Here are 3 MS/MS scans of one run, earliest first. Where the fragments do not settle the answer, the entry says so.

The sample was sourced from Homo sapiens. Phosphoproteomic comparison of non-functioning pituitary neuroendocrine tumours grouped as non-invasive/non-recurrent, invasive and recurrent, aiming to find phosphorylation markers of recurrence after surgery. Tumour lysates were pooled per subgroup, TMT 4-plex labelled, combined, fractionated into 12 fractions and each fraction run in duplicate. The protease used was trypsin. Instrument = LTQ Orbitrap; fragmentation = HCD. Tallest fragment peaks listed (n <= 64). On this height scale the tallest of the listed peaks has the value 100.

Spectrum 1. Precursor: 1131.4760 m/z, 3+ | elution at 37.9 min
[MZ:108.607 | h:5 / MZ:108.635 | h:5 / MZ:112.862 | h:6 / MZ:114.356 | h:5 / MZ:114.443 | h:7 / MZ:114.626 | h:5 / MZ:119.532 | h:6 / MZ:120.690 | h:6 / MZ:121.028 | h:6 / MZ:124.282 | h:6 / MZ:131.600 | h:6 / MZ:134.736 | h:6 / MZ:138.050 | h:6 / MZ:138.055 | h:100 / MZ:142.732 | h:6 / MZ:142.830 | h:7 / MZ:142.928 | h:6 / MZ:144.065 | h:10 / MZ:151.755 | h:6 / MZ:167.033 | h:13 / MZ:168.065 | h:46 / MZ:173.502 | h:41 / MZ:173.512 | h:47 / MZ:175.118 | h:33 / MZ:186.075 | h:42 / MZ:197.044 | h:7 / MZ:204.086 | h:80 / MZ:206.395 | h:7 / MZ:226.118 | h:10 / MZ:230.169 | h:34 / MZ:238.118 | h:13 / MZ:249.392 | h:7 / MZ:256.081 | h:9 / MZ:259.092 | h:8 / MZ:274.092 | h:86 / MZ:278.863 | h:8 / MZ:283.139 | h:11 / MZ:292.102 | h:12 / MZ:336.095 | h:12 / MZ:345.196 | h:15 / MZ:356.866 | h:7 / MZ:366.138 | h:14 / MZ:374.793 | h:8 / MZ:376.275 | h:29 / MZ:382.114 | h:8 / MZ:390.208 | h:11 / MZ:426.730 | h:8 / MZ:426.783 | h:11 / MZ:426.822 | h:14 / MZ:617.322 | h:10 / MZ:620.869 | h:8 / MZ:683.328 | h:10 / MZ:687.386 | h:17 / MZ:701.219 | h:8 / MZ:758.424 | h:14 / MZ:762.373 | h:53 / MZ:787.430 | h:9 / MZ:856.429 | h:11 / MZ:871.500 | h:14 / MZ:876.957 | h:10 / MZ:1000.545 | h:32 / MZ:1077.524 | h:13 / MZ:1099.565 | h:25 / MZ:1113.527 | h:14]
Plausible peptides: {"[TMT6plex]-DQTIALEEC[Carbamidomethyl]NQEGEPGT[Phospho]PANS[Phospho]PSSTSQR": 0.90}
Peak annotations:
[MZ:108.607 | h:5 | assignment:unassigned / MZ:108.635 | h:5 | assignment:unassigned / MZ:112.862 | h:6 | assignment:unassigned / MZ:114.356 | h:5 | assignment:unassigned / MZ:114.443 | h:7 | assignment:unassigned / MZ:114.626 | h:5 | assignment:unassigned / MZ:119.532 | h:6 | assignment:unassigned / MZ:120.690 | h:6 | assignment:unassigned / MZ:121.028 | h:6 | assignment:unassigned / MZ:124.282 | h:6 | assignment:unassigned / MZ:131.600 | h:6 | assignment:unassigned / MZ:134.736 | h:6 | assignment:unassigned / MZ:138.050 | h:6 | assignment:unassigned / MZ:138.055 | h:100 | assignment:unassigned / MZ:142.732 | h:6 | assignment:unassigned / MZ:142.830 | h:7 | assignment:unassigned / MZ:142.928 | h:6 | assignment:unassigned / MZ:144.065 | h:10 | assignment:unassigned / MZ:151.755 | h:6 | assignment:unassigned / MZ:167.033 | h:13 | assignment:unassigned / MZ:168.065 | h:46 | assignment:unassigned / MZ:173.502 | h:41 | assignment:unassigned / MZ:173.512 | h:47 | assignment:unassigned / MZ:175.118 | h:33 | assignment:y_1 / MZ:186.075 | h:42 | assignment:unassigned / MZ:197.044 | h:7 | assignment:unassigned / MZ:204.086 | h:80 | assignment:unassigned / MZ:206.395 | h:7 | assignment:unassigned / MZ:226.118 | h:10 | assignment:unassigned / MZ:230.169 | h:34 | assignment:whole tag / MZ:238.118 | h:13 | assignment:unassigned / MZ:249.392 | h:7 | assignment:unassigned / MZ:256.081 | h:9 | assignment:unassigned / MZ:259.092 | h:8 | assignment:unassigned / MZ:274.092 | h:86 | assignment:unassigned / MZ:278.863 | h:8 | assignment:unassigned / MZ:283.139 | h:11 | assignment:unassigned / MZ:292.102 | h:12 | assignment:unassigned / MZ:336.095 | h:12 | assignment:unassigned / MZ:345.196 | h:15 | assignment:b_1 / MZ:356.866 | h:7 | assignment:unassigned / MZ:366.138 | h:14 | assignment:unassigned / MZ:374.793 | h:8 | assignment:unassigned / MZ:376.275 | h:29 | assignment:unassigned / MZ:382.114 | h:8 | assignment:unassigned / MZ:390.208 | h:11 | assignment:y_3 / MZ:426.730 | h:8 | assignment:unassigned / MZ:426.783 | h:11 | assignment:unassigned / MZ:426.822 | h:14 | assignment:unassigned / MZ:617.322 | h:10 | assignment:unassigned / MZ:620.869 | h:8 | assignment:unassigned / MZ:683.328 | h:10 | assignment:unassigned / MZ:687.386 | h:17 | assignment:b_4 / MZ:701.219 | h:8 | assignment:unassigned / MZ:758.424 | h:14 | assignment:b_5 / MZ:762.373 | h:53 | assignment:y_7 / MZ:787.430 | h:9 | assignment:unassigned / MZ:856.429 | h:11 | assignment:unassigned / MZ:871.500 | h:14 | assignment:b_6 / MZ:876.957 | h:10 | assignment:unassigned / MZ:1000.545 | h:32 | assignment:b_7 / MZ:1077.524 | h:13 | assignment:unassigned / MZ:1099.565 | h:25 | assignment:unassigned / MZ:1113.527 | h:14 | assignment:y_11-H3PO4]

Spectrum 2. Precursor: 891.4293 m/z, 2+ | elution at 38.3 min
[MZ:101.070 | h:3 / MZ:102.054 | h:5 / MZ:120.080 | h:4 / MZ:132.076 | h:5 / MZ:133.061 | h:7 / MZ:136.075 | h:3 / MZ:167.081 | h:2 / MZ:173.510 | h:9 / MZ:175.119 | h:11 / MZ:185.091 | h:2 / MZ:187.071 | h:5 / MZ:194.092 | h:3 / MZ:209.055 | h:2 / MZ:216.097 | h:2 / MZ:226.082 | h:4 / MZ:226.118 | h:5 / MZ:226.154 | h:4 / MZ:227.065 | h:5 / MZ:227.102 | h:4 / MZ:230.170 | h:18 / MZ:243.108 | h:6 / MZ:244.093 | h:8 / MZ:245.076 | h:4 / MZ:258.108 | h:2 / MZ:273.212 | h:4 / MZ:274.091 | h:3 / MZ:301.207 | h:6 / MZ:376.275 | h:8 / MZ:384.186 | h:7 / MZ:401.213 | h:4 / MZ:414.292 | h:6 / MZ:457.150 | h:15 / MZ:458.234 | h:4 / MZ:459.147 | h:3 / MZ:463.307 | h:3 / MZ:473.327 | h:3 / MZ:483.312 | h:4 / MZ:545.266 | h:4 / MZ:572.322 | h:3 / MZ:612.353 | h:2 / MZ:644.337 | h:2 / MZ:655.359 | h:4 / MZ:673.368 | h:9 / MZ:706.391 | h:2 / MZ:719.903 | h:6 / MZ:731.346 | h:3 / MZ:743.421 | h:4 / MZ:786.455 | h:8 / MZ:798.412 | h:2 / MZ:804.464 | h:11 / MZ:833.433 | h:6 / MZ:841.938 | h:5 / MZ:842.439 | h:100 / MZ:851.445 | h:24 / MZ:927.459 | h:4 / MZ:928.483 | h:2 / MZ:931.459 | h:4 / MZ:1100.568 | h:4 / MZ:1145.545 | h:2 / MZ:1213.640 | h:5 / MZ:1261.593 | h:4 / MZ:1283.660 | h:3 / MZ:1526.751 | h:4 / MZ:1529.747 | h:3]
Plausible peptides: {"[TMT6plex]-ALS[Phospho]EGEEITAAPER": 0.99}
Peak annotations:
[MZ:101.070 | h:3 | assignment:unassigned / MZ:102.054 | h:5 | assignment:Imm-E / MZ:120.080 | h:4 | assignment:unassigned / MZ:132.076 | h:5 | assignment:unassigned / MZ:133.061 | h:7 | assignment:unassigned / MZ:136.075 | h:3 | assignment:unassigned / MZ:167.081 | h:2 | assignment:unassigned / MZ:173.510 | h:9 | assignment:unassigned / MZ:175.119 | h:11 | assignment:y_1 / MZ:185.091 | h:2 | assignment:unassigned / MZ:187.071 | h:5 | assignment:unassigned / MZ:194.092 | h:3 | assignment:unassigned / MZ:209.055 | h:2 | assignment:unassigned / MZ:216.097 | h:2 | assignment:unassigned / MZ:226.082 | h:4 | assignment:unassigned / MZ:226.118 | h:5 | assignment:unassigned / MZ:226.154 | h:4 | assignment:unassigned / MZ:227.065 | h:5 | assignment:unassigned / MZ:227.102 | h:4 | assignment:unassigned / MZ:230.170 | h:18 | assignment:whole tag / MZ:243.108 | h:6 | assignment:unassigned / MZ:244.093 | h:8 | assignment:unassigned / MZ:245.076 | h:4 | assignment:unassigned / MZ:258.108 | h:2 | assignment:unassigned / MZ:273.212 | h:4 | assignment:a_1 / MZ:274.091 | h:3 | assignment:unassigned / MZ:301.207 | h:6 | assignment:b_1 / MZ:376.275 | h:8 | assignment:unassigned / MZ:384.186 | h:7 | assignment:y_3-NH3 / MZ:401.213 | h:4 | assignment:y_3 / MZ:414.292 | h:6 | assignment:b_2 / MZ:457.150 | h:15 | assignment:unassigned / MZ:458.234 | h:4 | assignment:unassigned / MZ:459.147 | h:3 | assignment:unassigned / MZ:463.307 | h:3 | assignment:unassigned / MZ:473.327 | h:3 | assignment:unassigned / MZ:483.312 | h:4 | assignment:b_3-H3PO4 / MZ:545.266 | h:4 | assignment:unassigned / MZ:572.322 | h:3 | assignment:unassigned / MZ:612.353 | h:2 | assignment:b_4-H3PO4 / MZ:644.337 | h:2 | assignment:y_6 / MZ:655.359 | h:4 | assignment:unassigned / MZ:673.368 | h:9 | assignment:unassigned / MZ:706.391 | h:2 | assignment:unassigned / MZ:719.903 | h:6 | assignment:unassigned / MZ:731.346 | h:3 | assignment:unassigned / MZ:743.421 | h:4 | assignment:unassigned / MZ:786.455 | h:8 | assignment:unassigned / MZ:798.412 | h:2 | assignment:b_6-H3PO4 / MZ:804.464 | h:11 | assignment:unassigned / MZ:833.433 | h:6 | assignment:unassigned / MZ:841.938 | h:5 | assignment:unassigned / MZ:842.439 | h:100 | assignment:prec-H3PO4^2+ / MZ:851.445 | h:24 | assignment:unassigned / MZ:927.459 | h:4 | assignment:b_7-H3PO4 / MZ:928.483 | h:2 | assignment:unassigned / MZ:931.459 | h:4 | assignment:unassigned / MZ:1100.568 | h:4 | assignment:unassigned / MZ:1145.545 | h:2 | assignment:unassigned / MZ:1213.640 | h:5 | assignment:unassigned / MZ:1261.593 | h:4 | assignment:unassigned / MZ:1283.660 | h:3 | assignment:b_11-H3PO4 / MZ:1526.751 | h:4 | assignment:unassigned / MZ:1529.747 | h:3 | assignment:unassigned]

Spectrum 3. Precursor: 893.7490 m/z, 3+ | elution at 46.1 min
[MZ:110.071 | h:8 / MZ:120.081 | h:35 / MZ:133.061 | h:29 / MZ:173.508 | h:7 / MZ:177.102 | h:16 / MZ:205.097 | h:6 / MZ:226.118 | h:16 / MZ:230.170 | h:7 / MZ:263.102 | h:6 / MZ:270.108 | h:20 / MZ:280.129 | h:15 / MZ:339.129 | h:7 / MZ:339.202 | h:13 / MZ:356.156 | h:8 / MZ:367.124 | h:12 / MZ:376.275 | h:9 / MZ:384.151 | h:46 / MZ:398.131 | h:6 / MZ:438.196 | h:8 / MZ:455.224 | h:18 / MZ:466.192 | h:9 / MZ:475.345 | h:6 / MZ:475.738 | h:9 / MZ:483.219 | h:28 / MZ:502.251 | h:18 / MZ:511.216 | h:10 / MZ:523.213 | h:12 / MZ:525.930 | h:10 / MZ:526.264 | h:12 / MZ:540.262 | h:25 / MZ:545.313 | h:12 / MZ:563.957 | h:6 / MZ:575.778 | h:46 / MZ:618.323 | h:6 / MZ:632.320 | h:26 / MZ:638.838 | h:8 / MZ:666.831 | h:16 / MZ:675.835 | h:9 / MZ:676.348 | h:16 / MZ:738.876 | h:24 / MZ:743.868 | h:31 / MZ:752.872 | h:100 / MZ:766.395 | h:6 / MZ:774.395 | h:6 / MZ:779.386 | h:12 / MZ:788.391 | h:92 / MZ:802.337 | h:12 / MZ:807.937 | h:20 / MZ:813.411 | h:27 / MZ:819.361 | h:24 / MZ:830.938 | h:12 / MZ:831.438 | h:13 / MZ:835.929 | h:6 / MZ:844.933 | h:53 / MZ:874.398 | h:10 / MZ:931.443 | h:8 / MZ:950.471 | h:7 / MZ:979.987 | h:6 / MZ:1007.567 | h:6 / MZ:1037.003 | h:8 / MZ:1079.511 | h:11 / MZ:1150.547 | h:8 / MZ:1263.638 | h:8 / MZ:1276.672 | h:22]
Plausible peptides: {"[TMT6plex]-SMHNVTHNLEEDEEEVT[Phospho]K[TMT6plex]": 0.60, "something else": 0.40}
Peak annotations:
[MZ:110.071 | h:8 | assignment:Imm-H / MZ:120.081 | h:35 | assignment:unassigned / MZ:133.061 | h:29 | assignment:unassigned / MZ:173.508 | h:7 | assignment:unassigned / MZ:177.102 | h:16 | assignment:unassigned / MZ:205.097 | h:6 | assignment:unassigned / MZ:226.118 | h:16 | assignment:unassigned / MZ:230.170 | h:7 | assignment:whole tag / MZ:263.102 | h:6 | assignment:unassigned / MZ:270.108 | h:20 | assignment:unassigned / MZ:280.129 | h:15 | assignment:unassigned / MZ:339.129 | h:7 | assignment:unassigned / MZ:339.202 | h:13 | assignment:unassigned / MZ:356.156 | h:8 | assignment:unassigned / MZ:367.124 | h:12 | assignment:unassigned / MZ:376.275 | h:9 | assignment:y_1 / MZ:384.151 | h:46 | assignment:unassigned / MZ:398.131 | h:6 | assignment:unassigned / MZ:438.196 | h:8 | assignment:unassigned / MZ:455.224 | h:18 | assignment:unassigned / MZ:466.192 | h:9 | assignment:unassigned / MZ:475.345 | h:6 | assignment:unassigned / MZ:475.738 | h:9 | assignment:unassigned / MZ:483.219 | h:28 | assignment:unassigned / MZ:502.251 | h:18 | assignment:unassigned / MZ:511.216 | h:10 | assignment:unassigned / MZ:523.213 | h:12 | assignment:unassigned / MZ:525.930 | h:10 | assignment:unassigned / MZ:526.264 | h:12 | assignment:unassigned / MZ:540.262 | h:25 | assignment:y_2-NH3 / MZ:545.313 | h:12 | assignment:unassigned / MZ:563.957 | h:6 | assignment:unassigned / MZ:575.778 | h:46 | assignment:b_8^2+ / MZ:618.323 | h:6 | assignment:unassigned / MZ:632.320 | h:26 | assignment:b_9^2+ / MZ:638.838 | h:8 | assignment:unassigned / MZ:666.831 | h:16 | assignment:unassigned / MZ:675.835 | h:9 | assignment:unassigned / MZ:676.348 | h:16 | assignment:unassigned / MZ:738.876 | h:24 | assignment:unassigned / MZ:743.868 | h:31 | assignment:unassigned / MZ:752.872 | h:100 | assignment:unassigned / MZ:766.395 | h:6 | assignment:unassigned / MZ:774.395 | h:6 | assignment:unassigned / MZ:779.386 | h:12 | assignment:unassigned / MZ:788.391 | h:92 | assignment:unassigned / MZ:802.337 | h:12 | assignment:unassigned / MZ:807.937 | h:20 | assignment:unassigned / MZ:813.411 | h:27 | assignment:unassigned / MZ:819.361 | h:24 | assignment:unassigned / MZ:830.938 | h:12 | assignment:unassigned / MZ:831.438 | h:13 | assignment:unassigned / MZ:835.929 | h:6 | assignment:unassigned / MZ:844.933 | h:53 | assignment:unassigned / MZ:874.398 | h:10 | assignment:b_13-H2O^2+ / MZ:931.443 | h:8 | assignment:unassigned / MZ:950.471 | h:7 | assignment:unassigned / MZ:979.987 | h:6 | assignment:unassigned / MZ:1007.567 | h:6 | assignment:unassigned / MZ:1037.003 | h:8 | assignment:unassigned / MZ:1079.511 | h:11 | assignment:unassigned / MZ:1150.547 | h:8 | assignment:b_8 / MZ:1263.638 | h:8 | assignment:b_9 / MZ:1276.672 | h:22 | assignment:unassigned]